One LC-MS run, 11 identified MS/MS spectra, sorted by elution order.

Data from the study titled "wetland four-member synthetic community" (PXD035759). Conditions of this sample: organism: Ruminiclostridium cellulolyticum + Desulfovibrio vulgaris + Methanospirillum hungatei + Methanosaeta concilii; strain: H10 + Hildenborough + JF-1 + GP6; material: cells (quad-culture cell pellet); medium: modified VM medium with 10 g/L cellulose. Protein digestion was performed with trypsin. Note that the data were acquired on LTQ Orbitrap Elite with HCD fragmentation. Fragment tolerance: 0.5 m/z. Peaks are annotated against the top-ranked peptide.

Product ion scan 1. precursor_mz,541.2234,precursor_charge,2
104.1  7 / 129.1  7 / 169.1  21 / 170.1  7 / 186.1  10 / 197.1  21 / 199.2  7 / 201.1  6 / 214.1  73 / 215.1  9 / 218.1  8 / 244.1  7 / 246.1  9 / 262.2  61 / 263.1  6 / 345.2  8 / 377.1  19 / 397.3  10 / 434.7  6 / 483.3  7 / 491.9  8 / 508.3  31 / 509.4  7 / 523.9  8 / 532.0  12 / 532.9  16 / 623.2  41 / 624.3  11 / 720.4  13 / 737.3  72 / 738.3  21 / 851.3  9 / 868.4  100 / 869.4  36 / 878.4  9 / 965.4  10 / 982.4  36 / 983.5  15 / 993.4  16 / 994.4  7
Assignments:
104.1  imm M
186.1  a2
197.1  b2-NH3
214.1  b2
244.1  y2-H2O
262.2  y2
345.2  b3
377.1  y3
434.7  y7²⁺
491.9  y8²⁺
508.3  y4
509.4  y4+i
623.2  y5
624.3  y5+i
720.4  y6-NH3
737.3  y6
738.3  y6+i
851.3  y7-NH3
868.4  y7
869.4  y7+i
965.4  y8-NH3
982.4  y8
983.5  y8+i
Candidates, best first: {"VNMNDMDSR": 0.99}

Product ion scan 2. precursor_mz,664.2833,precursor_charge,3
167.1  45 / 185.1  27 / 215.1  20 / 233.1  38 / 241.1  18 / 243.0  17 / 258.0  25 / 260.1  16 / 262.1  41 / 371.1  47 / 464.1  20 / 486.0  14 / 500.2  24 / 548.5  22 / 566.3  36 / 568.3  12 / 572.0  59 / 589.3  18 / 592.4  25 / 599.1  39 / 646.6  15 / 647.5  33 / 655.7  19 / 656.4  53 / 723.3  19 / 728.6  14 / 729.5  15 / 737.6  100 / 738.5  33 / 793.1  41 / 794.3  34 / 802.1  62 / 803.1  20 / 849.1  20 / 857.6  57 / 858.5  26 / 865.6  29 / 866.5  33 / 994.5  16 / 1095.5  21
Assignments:
233.1  a2
243.0  b2-H2O
262.1  y2
371.1  b3-H2O
464.1  y4
500.2  b4-H2O
548.5  y10²⁺
592.4  y5
599.1  y11²⁺ or b10²⁺
655.7  y12²⁺
723.3  y6
737.6  y13²⁺
802.1  y14²⁺
865.6  b15²⁺ or y8
994.5  y9
1095.5  y10
Candidates, best first: {"EMQEYNTTEAAMKSDDK": 0.99}

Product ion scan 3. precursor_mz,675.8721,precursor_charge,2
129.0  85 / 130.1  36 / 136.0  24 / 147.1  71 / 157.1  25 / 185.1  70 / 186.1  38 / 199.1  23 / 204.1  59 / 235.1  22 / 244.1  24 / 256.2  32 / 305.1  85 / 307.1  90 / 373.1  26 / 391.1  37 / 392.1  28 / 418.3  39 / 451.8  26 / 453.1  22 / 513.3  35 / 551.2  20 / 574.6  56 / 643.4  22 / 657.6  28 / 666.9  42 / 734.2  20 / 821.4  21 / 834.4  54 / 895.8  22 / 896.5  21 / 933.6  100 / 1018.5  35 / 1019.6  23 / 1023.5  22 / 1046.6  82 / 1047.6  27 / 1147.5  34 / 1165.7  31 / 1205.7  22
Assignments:
129.0  y1-H2O
136.0  imm Y
147.1  y1
204.1  y2
305.1  y3
418.3  y4
513.3  b4
574.6  b10²⁺ or y6
666.9  precursor-H2O²⁺
821.4  y8-NH3
834.4  b7
933.6  b8
1046.6  b9
1047.6  b9+i
1147.5  b10
Candidates, best first: {"LRNEYTGVLTGK": 0.99}

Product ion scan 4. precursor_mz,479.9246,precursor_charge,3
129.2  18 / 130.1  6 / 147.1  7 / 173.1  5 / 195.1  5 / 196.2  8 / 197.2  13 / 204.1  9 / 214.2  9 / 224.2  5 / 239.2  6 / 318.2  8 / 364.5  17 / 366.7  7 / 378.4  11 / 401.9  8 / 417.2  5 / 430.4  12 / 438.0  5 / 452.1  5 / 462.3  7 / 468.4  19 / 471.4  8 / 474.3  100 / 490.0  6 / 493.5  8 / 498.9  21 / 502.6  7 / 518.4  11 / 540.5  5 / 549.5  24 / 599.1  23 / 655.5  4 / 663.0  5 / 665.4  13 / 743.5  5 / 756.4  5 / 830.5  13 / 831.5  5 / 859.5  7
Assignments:
129.2  y1-H2O
147.1  y1
204.1  y2
214.2  a2
224.2  b2-H2O
318.2  y3
378.4  b7-H2O²⁺
401.9  y7²⁺
417.2  y4
430.4  y8²⁺
474.3  precursor-H2O³⁺
498.9  y9²⁺
518.4  y5
549.5  y10²⁺
599.1  y11²⁺
655.5  y12²⁺
665.4  y6
756.4  b7-NH3
859.5  y8
Candidates, best first: {"QLVTHGHFTVNGK": 0.99}

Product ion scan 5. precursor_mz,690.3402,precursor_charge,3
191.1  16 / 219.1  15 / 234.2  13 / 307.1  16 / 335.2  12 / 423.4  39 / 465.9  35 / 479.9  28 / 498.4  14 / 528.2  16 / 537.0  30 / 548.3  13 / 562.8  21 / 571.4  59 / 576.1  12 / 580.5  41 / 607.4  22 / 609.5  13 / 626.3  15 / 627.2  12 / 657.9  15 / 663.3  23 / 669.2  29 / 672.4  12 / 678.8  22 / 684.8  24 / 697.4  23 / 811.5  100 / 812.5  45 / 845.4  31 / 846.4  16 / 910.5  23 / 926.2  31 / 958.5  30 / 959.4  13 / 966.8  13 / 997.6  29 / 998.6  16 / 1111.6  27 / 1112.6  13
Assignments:
191.1  a2
219.1  b2
234.2  y2
335.2  y3
423.4  b7²⁺
479.9  b8²⁺
498.4  y4
537.0  b9²⁺
571.4  b10-H2O²⁺
580.5  b10²⁺
626.3  y5
684.8  precursor-H2O³⁺
697.4  y6
811.5  y7
845.4  b7
846.4  b7+i
910.5  y8
926.2  y16²⁺
958.5  b8
959.4  b8+i
997.6  y9
998.6  y9+i
1111.6  y10
1112.6  y10+i
Candidates, best first: {"M[Oxidation]ANLRENINSVNAQYTSK": 0.99}

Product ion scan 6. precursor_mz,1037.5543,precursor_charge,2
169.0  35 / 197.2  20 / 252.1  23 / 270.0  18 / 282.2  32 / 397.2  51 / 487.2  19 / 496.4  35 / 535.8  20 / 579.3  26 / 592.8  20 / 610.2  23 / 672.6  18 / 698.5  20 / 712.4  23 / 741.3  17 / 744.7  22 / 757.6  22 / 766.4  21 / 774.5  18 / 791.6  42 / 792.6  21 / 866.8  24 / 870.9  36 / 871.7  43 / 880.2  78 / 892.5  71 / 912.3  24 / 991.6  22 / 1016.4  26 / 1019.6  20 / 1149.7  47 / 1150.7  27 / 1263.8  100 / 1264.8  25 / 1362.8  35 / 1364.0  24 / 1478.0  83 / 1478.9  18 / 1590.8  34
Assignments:
197.2  b2-H2O
579.3  b6-H2O
712.4  b7
774.5  y7-NH3
791.6  y7
792.6  y7+i
880.2  y17²⁺
892.5  y8
991.6  y9
1149.7  y11
1150.7  y11+i
1263.8  y12
1264.8  y12+i
1362.8  y13
1364.0  y13+i
1478.0  y14
1478.9  y14+i
1590.8  y15
Candidates, best first: {"LTTPALDVNGTVTSTNQTIK": 0.90}

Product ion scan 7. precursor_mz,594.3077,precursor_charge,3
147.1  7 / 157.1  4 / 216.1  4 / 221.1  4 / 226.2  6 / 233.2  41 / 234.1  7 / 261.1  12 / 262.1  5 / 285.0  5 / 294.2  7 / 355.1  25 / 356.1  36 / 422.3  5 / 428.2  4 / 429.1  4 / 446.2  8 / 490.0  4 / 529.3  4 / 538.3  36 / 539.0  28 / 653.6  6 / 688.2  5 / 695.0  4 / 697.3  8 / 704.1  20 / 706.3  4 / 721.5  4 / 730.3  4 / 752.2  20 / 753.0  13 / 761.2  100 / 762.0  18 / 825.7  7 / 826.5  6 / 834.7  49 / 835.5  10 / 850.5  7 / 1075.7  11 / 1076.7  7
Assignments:
147.1  y1
233.2  a2
261.1  b2
294.2  y2
422.3  y3
490.0  y8²⁺
529.3  y9-H2O²⁺
538.3  y9²⁺
653.6  y11²⁺
695.0  y12-H2O²⁺
704.1  y12²⁺
706.3  b6
721.5  y6
761.2  y13²⁺
834.7  y14²⁺
850.5  y7
1075.7  y9
1076.7  y9+i
Candidates, best first: {"LFNTDDPKELADKFK": 0.99}

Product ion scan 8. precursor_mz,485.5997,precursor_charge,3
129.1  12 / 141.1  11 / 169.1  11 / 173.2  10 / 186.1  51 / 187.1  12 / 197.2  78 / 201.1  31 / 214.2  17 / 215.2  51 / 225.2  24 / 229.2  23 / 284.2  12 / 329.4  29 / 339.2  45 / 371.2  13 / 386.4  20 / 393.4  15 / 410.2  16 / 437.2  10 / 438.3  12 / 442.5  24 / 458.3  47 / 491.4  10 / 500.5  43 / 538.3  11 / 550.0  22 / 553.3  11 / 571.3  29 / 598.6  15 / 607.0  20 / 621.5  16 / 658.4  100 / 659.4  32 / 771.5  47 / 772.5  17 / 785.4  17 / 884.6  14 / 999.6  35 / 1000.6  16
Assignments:
129.1  y1-H2O
186.1  y3²⁺
215.2  a2
225.2  b2-H2O
284.2  y2
339.2  b3-H2O
371.2  y3
386.4  y7²⁺
438.3  b4-H2O
458.3  y4
491.4  y9-H2O²⁺
500.5  y9²⁺
550.0  y10²⁺
553.3  b5-H2O or y5-H2O
571.3  y5 or b5
607.0  y11²⁺
658.4  y6
659.4  y6+i
771.5  y7
772.5  y7+i
884.6  y8 or b8
999.6  y9
1000.6  y9+i
Candidates, best first: {"ELNVDLLSLSSHK": 0.99}

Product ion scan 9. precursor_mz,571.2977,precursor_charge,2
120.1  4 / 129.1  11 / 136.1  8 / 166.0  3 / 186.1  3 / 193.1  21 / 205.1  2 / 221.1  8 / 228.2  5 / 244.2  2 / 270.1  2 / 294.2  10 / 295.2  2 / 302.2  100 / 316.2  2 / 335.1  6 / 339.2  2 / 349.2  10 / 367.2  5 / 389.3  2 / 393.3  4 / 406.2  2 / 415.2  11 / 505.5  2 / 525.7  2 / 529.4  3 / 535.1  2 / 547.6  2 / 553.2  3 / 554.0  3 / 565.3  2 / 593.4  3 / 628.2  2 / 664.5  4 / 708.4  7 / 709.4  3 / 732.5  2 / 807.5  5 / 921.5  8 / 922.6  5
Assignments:
120.1  imm F
136.1  imm Y
166.0  y1
193.1  a2
221.1  b2
294.2  y2
335.1  b3
393.3  y3
406.2  a4
593.4  y5
708.4  y6
709.4  y6+i
732.5  b7-NH3
807.5  y7
921.5  y8
922.6  y8+i
Candidates, best first: {"GYNVDSIVKF": 0.99}

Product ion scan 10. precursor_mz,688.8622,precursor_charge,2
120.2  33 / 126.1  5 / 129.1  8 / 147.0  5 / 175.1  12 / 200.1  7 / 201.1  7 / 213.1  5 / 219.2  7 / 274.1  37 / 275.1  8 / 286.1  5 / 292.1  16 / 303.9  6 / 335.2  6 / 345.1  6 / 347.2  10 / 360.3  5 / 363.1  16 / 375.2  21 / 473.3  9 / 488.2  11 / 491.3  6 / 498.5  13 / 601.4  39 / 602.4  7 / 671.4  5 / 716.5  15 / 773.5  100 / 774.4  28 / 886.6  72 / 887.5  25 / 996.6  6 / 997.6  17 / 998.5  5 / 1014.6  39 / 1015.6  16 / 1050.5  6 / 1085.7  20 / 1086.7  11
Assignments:
120.2  imm F
175.1  y1
274.1  b3-H2O
286.1  y2-H2O
292.1  b3
335.2  a4
345.1  b4-H2O
363.1  b4
375.2  y3
473.3  b5-H2O
488.2  y4
491.3  b5
601.4  y5
602.4  y5+i
716.5  y6
773.5  y7
774.4  y7+i
886.6  y8
887.5  y8+i
996.6  y9-H2O
997.6  y9-NH3
998.5  y9-NH3+i
1014.6  y9
1015.6  y9+i
1085.7  y10
1086.7  y10+i
Candidates, best first: {"GSFAQLGDLLAER": 0.99}

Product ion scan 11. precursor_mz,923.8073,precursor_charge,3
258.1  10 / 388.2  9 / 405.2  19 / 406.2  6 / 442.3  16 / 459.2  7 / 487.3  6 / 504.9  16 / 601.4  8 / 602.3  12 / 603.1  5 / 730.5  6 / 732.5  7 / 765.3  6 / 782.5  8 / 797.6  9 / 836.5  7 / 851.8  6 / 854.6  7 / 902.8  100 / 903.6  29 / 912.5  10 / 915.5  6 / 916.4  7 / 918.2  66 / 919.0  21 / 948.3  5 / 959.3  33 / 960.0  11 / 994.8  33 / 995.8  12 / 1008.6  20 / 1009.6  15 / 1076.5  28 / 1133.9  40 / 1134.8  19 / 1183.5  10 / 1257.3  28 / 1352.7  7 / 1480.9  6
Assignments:
258.1  b2
388.2  b3-NH3
405.2  b3
406.2  b3+i
442.3  y4
487.3  b4-NH3
504.9  y9²⁺
601.4  b5-H2O
602.3  b5-NH3 or y17³⁺
765.3  b6-NH3
782.5  b6
797.6  y15²⁺
902.8  y17²⁺
918.2  precursor-H2O³⁺
959.3  y18²⁺
994.8  y19²⁺
1008.6  y9
1009.6  y9+i
1076.5  y20²⁺
1133.9  y21²⁺
1183.5  y22²⁺
1352.7  y13
1480.9  y14
Candidates, best first: {"QEFVDYALPLIQGESAPPKEDGLPR": 0.99}